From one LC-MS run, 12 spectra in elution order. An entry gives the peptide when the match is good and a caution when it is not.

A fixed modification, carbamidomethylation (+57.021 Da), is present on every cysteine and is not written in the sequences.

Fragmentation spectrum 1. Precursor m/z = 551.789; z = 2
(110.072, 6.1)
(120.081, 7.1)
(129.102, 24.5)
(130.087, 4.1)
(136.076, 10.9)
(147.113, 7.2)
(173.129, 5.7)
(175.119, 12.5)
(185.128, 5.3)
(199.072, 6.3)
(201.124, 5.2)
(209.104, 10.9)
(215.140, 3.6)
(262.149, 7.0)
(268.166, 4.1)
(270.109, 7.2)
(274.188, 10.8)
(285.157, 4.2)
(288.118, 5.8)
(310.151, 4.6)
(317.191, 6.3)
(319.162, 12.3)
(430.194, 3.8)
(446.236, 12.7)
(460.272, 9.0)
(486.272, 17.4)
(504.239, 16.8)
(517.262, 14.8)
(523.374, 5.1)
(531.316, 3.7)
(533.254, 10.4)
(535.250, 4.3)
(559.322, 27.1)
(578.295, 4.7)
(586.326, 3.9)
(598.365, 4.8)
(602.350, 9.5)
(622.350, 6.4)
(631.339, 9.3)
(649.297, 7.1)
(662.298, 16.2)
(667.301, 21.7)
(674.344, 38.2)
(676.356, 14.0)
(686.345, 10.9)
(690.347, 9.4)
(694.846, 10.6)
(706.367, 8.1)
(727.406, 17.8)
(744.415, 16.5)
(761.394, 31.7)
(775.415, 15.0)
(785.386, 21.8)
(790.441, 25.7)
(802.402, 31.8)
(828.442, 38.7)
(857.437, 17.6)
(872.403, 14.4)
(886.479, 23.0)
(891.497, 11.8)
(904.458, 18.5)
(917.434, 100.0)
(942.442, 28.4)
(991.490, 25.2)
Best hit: DTAAAAAALEAK
Confidence in the match: 90%
Explained peaks: {"129.102": "y1-H2O", "727.406": "y8-NH3", "744.415": "y8", "602.350": "y6", "460.272": "y4", "147.113": "y1", "270.109": "b3-H2O", "199.072": "b2-H2O", "288.118": "b3", "201.124": "y2-NH3", "130.087": "y1-NH3", "430.194": "b5", "531.316": "y5"}

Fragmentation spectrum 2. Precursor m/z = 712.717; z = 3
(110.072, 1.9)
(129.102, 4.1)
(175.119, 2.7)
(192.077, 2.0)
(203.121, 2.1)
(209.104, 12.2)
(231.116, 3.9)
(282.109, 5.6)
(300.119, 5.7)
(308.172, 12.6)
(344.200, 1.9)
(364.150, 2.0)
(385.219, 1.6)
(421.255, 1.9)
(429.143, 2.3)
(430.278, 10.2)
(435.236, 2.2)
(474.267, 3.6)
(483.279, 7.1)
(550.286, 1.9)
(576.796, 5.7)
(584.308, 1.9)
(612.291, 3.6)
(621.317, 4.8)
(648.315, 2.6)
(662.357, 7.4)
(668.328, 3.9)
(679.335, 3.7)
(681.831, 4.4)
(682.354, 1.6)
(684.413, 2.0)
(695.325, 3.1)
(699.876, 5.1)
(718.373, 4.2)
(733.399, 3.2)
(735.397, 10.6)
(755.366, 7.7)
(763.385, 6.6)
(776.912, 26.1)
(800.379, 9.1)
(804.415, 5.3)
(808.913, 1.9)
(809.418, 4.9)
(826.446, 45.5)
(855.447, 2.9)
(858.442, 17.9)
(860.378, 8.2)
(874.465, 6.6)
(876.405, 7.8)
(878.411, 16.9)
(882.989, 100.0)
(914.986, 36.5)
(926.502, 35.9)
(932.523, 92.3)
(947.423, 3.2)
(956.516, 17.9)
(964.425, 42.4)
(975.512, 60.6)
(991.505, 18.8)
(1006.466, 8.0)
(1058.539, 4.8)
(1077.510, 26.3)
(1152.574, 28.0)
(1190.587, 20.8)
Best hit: AHVIVM[Oxidation]AATNRPNSIDAALR
Confidence in the match: 99%
Explained peaks: {"882.989": "y17-CH4SO²⁺", "826.446": "y16-CH4SO²⁺", "914.986": "y17²⁺", "776.912": "y15-CH4SO²⁺", "858.442": "y16²⁺", "956.516": "y9", "308.172": "b3", "209.104": "b2", "735.397": "y14²⁺", "430.278": "y4", "699.876": "y13²⁺", "175.119": "y1", "110.072": "H immonium", "808.913": "y15²⁺", "421.255": "b4"}

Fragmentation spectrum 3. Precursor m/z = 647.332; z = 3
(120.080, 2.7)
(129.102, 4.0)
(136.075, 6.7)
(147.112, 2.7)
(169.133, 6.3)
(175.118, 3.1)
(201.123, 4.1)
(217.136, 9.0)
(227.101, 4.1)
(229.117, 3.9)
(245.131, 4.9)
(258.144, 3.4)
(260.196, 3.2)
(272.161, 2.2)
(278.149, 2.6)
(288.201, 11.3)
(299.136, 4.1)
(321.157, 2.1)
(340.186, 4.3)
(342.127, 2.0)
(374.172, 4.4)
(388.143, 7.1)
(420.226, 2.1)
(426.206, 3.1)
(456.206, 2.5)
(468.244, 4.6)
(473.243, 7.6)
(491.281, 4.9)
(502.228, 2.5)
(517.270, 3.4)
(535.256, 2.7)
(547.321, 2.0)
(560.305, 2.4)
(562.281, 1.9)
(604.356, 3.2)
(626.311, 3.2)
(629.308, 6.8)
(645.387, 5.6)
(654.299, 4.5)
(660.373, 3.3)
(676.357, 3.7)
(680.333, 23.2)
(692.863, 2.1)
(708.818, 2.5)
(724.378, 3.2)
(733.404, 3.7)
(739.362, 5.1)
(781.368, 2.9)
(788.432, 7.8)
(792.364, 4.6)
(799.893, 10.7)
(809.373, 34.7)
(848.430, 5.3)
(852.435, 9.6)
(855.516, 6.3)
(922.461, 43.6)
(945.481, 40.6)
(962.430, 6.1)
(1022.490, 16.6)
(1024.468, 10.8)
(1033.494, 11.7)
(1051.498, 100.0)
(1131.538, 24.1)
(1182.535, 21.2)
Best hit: IDLPELQGEPDEISKEK
Confidence in the match: 99%
Explained peaks: {"945.481": "y8", "1131.538": "y10", "799.893": "y14²⁺", "473.243": "y8²⁺", "848.430": "y7", "491.281": "y4", "468.244": "int(PELQ)", "340.186": "int(LPE)", "201.123": "a2", "129.102": "y1-H2O", "229.117": "b2", "733.404": "y6", "258.144": "y2-H2O", "604.356": "y5", "147.112": "y1", "342.127": "int(EPD)"}

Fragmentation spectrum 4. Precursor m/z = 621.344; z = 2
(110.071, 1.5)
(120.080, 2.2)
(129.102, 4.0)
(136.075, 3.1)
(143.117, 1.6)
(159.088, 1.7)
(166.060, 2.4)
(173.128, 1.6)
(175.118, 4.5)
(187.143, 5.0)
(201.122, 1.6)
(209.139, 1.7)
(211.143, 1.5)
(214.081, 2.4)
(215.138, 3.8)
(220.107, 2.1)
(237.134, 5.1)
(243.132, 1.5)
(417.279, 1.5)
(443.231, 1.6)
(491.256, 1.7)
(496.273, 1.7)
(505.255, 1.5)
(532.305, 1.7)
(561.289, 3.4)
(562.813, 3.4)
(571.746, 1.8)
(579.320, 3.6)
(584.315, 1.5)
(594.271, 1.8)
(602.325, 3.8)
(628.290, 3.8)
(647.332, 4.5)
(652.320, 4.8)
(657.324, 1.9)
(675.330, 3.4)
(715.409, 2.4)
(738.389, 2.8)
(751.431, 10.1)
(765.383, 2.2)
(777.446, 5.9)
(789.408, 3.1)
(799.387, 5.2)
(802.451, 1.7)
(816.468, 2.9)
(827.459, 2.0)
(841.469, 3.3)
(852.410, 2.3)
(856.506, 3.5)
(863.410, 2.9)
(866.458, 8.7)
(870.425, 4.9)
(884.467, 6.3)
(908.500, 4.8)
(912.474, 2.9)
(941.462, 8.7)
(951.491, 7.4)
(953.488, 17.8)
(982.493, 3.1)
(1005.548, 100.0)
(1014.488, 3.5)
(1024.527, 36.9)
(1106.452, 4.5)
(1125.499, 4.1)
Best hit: VHPMTIIAGFR
Confidence in the match: 70%
Explained peaks: {"1005.548": "y9", "237.134": "b2", "908.500": "y8", "175.118": "y1", "562.813": "y10-H2O²⁺", "120.080": "F immonium", "209.139": "a2", "443.231": "int(PMTI)", "110.071": "H immonium"}

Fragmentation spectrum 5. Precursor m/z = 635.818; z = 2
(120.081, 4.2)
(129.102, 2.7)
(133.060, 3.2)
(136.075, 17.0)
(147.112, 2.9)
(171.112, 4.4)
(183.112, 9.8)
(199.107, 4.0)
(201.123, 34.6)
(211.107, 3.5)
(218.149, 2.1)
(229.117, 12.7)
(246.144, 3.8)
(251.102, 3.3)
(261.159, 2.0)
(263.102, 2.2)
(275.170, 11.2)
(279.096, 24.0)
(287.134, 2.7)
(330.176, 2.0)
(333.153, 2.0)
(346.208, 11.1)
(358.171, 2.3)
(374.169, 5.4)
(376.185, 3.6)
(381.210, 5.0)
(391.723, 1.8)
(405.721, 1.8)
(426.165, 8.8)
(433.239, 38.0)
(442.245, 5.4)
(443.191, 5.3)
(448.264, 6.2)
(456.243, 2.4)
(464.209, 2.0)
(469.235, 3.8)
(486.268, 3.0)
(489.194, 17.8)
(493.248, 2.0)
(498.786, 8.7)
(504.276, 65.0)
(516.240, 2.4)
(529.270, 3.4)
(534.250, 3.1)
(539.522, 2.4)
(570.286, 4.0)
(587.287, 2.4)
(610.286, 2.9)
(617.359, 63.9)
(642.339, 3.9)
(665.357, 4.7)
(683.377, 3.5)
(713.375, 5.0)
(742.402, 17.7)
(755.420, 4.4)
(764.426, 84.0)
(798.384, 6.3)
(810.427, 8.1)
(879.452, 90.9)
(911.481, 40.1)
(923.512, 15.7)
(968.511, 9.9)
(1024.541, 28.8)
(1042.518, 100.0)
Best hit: EVYDFLASAGAK
Confidence in the match: 99%
Explained peaks: {"1042.518": "y10", "879.452": "y9", "764.426": "y8", "504.276": "y6", "617.359": "y7", "433.239": "y5", "201.123": "a2", "279.096": "int(YD)", "489.194": "b4-H2O", "136.075": "Y immonium", "229.117": "b2", "275.170": "y3", "346.208": "y4", "426.165": "int(YDF)", "374.169": "b3-H2O", "120.081": "F immonium", "376.185": "int(DFL)", "211.107": "b2-H2O", "251.102": "int(YD-CO)", "486.268": "y6-H2O", "147.112": "y1", "129.102": "y1-H2O", "287.134": "int(ASAG)", "263.102": "int(DF)", "218.149": "y2", "261.159": "int(FL)"}

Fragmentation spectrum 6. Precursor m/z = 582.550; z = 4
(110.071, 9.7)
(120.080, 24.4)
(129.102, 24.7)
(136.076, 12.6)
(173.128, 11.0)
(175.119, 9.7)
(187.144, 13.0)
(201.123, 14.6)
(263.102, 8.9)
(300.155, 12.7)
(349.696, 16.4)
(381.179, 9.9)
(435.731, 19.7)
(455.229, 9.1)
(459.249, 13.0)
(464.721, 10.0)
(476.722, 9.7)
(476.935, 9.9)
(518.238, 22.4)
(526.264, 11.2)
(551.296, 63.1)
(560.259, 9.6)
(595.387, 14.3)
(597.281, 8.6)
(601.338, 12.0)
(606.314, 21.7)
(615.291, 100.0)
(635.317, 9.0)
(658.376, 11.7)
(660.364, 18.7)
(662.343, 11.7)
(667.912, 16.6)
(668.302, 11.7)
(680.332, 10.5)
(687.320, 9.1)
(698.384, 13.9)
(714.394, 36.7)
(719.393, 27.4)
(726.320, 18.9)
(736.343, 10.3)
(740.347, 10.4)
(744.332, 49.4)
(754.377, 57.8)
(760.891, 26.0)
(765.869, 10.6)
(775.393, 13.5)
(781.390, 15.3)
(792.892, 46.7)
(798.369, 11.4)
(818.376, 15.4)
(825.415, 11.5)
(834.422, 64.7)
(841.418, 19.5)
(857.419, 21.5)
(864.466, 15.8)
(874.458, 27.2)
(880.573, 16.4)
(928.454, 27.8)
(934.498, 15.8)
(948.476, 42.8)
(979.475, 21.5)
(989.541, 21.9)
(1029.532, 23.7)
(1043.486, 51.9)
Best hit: AAFDLKPPPYALDALEPHM[Oxidation]SK
Confidence in the match: 90%
Explained peaks: {"615.291": "y5", "551.296": "y5-CH4SO", "1043.486": "y9", "744.332": "y6", "792.892": "y14²⁺", "928.454": "y8", "760.891": "y14-CH4SO²⁺", "129.102": "y1-H2O", "120.080": "F immonium", "518.238": "y4", "857.419": "y7", "841.418": "y15²⁺", "726.320": "y6-H2O", "300.155": "int(ALD)", "136.076": "Y immonium", "526.264": "int(PPPYA)", "680.332": "y6-CH4SO", "381.179": "y3", "110.071": "H immonium", "687.320": "y12-NH3²⁺", "455.229": "int(PPPY)", "597.281": "y5-H2O"}

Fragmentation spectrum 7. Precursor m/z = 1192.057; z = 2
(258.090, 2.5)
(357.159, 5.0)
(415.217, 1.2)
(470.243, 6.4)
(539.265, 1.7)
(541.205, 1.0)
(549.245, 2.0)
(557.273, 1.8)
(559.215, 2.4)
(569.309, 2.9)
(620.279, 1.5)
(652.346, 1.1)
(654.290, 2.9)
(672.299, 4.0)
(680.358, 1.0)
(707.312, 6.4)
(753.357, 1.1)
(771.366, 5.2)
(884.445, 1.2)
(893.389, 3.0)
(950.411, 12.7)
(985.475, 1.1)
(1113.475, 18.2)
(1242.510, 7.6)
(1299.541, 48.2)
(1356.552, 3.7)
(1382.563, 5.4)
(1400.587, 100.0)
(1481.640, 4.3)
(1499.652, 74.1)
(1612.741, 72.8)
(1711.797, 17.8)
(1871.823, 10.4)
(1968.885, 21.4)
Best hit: IVDSPCVLVTGEYGWSANMER
Confidence in the match: 99%
Explained peaks: {"1400.587": "y12", "1499.652": "y13", "1612.741": "y14", "1299.541": "y11", "1968.885": "y17", "1113.475": "y9", "1711.797": "y15", "950.411": "y8", "1871.823": "y16", "1242.510": "y10", "707.312": "y6", "470.243": "int(PCVL)", "1382.563": "y12-H2O", "771.366": "b7", "357.159": "int(PCV)", "1481.640": "y13-H2O", "672.299": "b6", "893.389": "y7", "569.309": "int(PCVLV)", "654.290": "b6-H2O", "258.090": "int(PC)", "549.245": "y4", "620.279": "y5", "415.217": "b4", "884.445": "b8", "753.357": "b7-H2O"}

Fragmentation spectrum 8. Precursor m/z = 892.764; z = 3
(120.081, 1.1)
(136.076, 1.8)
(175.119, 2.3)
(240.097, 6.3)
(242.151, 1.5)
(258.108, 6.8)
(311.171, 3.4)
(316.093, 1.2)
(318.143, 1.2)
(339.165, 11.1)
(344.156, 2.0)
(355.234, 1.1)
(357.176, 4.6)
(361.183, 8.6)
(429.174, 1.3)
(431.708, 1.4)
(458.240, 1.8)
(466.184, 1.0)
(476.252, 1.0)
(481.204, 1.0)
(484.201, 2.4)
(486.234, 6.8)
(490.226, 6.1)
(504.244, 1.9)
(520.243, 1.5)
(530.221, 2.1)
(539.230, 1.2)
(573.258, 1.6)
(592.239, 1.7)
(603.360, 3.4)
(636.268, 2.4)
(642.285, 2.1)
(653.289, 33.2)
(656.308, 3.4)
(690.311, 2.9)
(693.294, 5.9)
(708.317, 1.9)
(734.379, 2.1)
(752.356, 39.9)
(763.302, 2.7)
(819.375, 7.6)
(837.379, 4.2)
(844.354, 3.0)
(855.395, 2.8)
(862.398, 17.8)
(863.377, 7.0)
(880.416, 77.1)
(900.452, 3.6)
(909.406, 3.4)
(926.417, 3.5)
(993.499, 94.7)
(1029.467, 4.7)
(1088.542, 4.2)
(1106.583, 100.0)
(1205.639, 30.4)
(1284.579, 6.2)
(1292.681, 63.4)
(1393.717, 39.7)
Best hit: EQVFSTYADNQTSVLIQVYEGER
Confidence in the match: 99%
Explained peaks: {"1106.583": "y9", "993.499": "y8", "880.416": "y7", "1292.681": "y11", "752.356": "y6", "1393.717": "y12", "653.289": "y5", "1205.639": "y10", "862.398": "y7-H2O", "339.165": "b3-H2O", "361.183": "y3", "258.108": "b2", "486.234": "b4-H2O", "240.097": "b2-H2O", "490.226": "y4", "357.176": "b3", "837.379": "b7-H2O", "926.417": "b8", "909.406": "b8-NH3", "855.395": "b7", "636.268": "y5-NH3", "175.119": "y1", "344.156": "y3-NH3", "504.244": "b4", "136.076": "Y immonium", "242.151": "int(IQ)", "520.243": "int(QVYE)", "431.708": "y7-H2O²⁺", "429.174": "int(ADNQ)", "318.143": "y5-H2O²⁺", "120.081": "F immonium", "355.234": "int(LIQ)", "476.252": "a4"}

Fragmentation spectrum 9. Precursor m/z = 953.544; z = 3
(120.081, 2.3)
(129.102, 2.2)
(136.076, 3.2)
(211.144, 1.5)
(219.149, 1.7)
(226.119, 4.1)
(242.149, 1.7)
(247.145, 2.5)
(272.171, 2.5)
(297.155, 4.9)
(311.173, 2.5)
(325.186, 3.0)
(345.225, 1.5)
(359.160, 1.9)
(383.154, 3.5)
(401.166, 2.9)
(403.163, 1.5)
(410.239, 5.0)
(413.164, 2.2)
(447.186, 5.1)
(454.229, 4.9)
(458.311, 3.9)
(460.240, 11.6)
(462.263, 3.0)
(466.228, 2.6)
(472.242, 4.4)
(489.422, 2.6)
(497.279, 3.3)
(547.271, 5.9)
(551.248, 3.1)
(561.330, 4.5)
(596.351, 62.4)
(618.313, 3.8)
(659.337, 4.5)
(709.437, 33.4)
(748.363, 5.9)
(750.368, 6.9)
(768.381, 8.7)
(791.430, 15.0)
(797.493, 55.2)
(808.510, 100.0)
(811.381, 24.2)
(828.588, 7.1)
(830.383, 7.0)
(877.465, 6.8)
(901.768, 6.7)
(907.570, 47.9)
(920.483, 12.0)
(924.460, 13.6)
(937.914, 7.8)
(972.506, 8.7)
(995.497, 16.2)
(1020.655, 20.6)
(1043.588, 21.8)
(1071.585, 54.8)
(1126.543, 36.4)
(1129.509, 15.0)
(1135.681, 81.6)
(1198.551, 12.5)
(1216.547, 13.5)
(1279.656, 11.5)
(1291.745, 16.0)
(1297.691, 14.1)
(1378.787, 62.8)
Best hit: VKGYLGPDQLPQALSGVDLVVIPAGVPR
Confidence in the match: 90%
Explained peaks: {"808.510": "y8", "1135.681": "y11", "1378.787": "y14", "596.351": "y6", "1071.585": "b10", "907.570": "y9", "709.437": "y7", "1043.588": "a10", "1020.655": "y10", "1279.656": "b12-NH3", "410.239": "int(LPQA)", "454.229": "int(PDQL)", "297.155": "int(PQA)", "561.330": "b5", "226.119": "int(PQ)", "136.076": "Y immonium", "325.186": "int(PAGV)", "272.171": "y2", "242.149": "int(QL)", "211.144": "b2-NH3"}

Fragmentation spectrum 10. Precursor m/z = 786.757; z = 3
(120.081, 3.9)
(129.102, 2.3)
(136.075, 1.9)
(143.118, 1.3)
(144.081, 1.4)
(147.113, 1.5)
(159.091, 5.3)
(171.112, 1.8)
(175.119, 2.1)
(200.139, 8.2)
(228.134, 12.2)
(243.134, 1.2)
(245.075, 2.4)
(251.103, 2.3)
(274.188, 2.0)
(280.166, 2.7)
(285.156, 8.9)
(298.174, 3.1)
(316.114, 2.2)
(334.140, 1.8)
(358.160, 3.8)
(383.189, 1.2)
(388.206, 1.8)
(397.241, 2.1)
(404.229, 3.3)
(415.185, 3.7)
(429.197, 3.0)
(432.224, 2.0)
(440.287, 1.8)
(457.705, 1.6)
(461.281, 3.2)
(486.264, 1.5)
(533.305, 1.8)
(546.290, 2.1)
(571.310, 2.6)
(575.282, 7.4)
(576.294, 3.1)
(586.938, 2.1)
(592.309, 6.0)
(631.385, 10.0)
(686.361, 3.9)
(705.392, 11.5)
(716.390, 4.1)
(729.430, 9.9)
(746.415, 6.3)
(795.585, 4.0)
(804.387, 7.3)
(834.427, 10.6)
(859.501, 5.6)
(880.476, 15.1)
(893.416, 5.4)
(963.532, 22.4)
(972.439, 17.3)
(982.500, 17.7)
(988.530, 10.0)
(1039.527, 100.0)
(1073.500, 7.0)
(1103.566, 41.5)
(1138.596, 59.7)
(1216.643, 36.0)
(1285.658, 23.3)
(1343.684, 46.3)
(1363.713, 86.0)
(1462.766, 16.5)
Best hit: VADELAPSIVFIDEIDAVGTKR
Confidence in the match: 99%
Explained peaks: {"1363.713": "y12", "1103.566": "y10", "1216.643": "y11", "963.532": "y18-H2O²⁺", "1462.766": "y13", "880.476": "y16²⁺", "228.134": "int(AVG)", "988.530": "y9", "631.385": "y6", "746.415": "y7", "859.501": "y8", "120.081": "F immonium", "358.160": "int(DEL)", "415.185": "b4", "461.281": "y4", "298.174": "int(PSI)", "429.197": "int(ADEL)", "280.166": "int(PSI-H2O)", "316.114": "int(ADE)", "397.241": "int(PSIV)", "175.119": "y1", "171.112": "b2", "486.264": "y9-NH3²⁺", "143.118": "a2"}

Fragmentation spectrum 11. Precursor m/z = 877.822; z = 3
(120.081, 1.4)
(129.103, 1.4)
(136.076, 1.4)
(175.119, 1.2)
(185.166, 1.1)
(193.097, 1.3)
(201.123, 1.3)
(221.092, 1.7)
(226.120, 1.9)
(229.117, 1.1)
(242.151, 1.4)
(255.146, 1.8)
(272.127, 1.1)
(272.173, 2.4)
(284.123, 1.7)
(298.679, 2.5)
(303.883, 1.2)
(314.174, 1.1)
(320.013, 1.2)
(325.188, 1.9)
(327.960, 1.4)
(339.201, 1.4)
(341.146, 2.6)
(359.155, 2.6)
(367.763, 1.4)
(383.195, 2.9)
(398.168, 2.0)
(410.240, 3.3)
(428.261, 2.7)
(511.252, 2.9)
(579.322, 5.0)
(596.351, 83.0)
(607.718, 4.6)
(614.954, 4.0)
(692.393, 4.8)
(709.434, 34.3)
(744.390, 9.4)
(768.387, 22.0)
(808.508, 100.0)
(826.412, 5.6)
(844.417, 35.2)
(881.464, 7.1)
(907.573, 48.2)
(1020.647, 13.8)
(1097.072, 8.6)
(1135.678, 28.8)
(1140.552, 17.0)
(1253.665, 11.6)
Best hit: GYLGPDQLPQALSGVDLVVIPAGVPR
Confidence in the match: 99%
Explained peaks: {"808.508": "y8", "596.351": "y6", "907.573": "y9", "844.417": "b8", "709.434": "y7", "1135.678": "y11", "1140.552": "b11", "1020.647": "y10", "1253.665": "b12", "826.412": "b8-H2O", "579.322": "y6-NH3", "410.240": "int(LPQA)", "383.195": "int(LGPD)", "428.261": "y4", "359.155": "int(SGVD)", "341.146": "int(PDQ)", "298.679": "y6²⁺", "272.173": "y2", "398.168": "int(GPDQ)", "226.120": "int(PQ)", "325.188": "int(PAGV)", "255.146": "y2-NH3", "221.092": "b2", "339.201": "int(QLP)", "242.151": "int(QL)", "136.076": "Y immonium", "193.097": "a2", "201.123": "int(LS)", "175.119": "y1", "229.117": "int(DL)"}

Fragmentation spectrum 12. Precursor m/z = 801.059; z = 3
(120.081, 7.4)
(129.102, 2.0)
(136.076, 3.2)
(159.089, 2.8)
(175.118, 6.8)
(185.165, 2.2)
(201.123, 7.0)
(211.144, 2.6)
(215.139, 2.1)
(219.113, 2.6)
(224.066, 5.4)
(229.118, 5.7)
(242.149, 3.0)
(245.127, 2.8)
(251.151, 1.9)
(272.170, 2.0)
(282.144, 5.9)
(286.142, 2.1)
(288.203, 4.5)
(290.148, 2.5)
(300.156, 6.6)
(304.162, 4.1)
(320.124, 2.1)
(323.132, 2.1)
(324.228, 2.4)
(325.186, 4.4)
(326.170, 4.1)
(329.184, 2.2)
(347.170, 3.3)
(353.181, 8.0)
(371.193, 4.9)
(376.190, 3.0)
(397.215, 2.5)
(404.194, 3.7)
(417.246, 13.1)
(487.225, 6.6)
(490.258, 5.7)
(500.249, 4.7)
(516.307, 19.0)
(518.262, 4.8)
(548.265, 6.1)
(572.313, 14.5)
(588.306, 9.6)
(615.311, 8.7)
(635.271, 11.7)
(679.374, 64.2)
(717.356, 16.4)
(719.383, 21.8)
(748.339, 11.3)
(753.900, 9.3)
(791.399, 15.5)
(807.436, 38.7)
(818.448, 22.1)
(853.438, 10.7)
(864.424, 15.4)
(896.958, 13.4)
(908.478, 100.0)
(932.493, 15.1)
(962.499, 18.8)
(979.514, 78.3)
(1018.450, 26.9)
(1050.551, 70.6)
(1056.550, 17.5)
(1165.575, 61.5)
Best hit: EVAAFAQFGSDLDAATQYVLER
Confidence in the match: 99%
Explained peaks: {"908.478": "y7", "979.514": "y8", "1050.551": "y9", "679.374": "y5", "1165.575": "y10", "807.436": "y6", "516.307": "y4", "962.499": "y8-NH3", "717.356": "b7", "864.424": "b8", "417.246": "y3", "353.181": "b4-H2O", "120.081": "F immonium", "201.123": "a2", "175.118": "y1", "300.156": "b3", "282.144": "b3-H2O", "490.258": "y8²⁺", "229.118": "b2", "371.193": "b4", "518.262": "b5", "500.249": "b5-H2O", "304.162": "y2", "404.194": "int(AQFG)", "347.170": "int(FAQ)", "136.076": "Y immonium", "242.149": "int(VAA)", "219.113": "int(AF)", "290.148": "int(AAF)"}

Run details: Source species: Polytomella sp. SAG 198.80. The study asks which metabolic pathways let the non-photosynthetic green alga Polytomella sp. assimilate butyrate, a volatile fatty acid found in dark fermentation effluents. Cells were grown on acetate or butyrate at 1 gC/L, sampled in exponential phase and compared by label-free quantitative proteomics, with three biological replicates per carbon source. Sample details: strain: SAG 198.80; material: cells; medium: HBP medium with butyrate (1 gC/L); time: exponential growth phase. The digestion used trypsin. For these measurements the instrument was Q Exactive HF.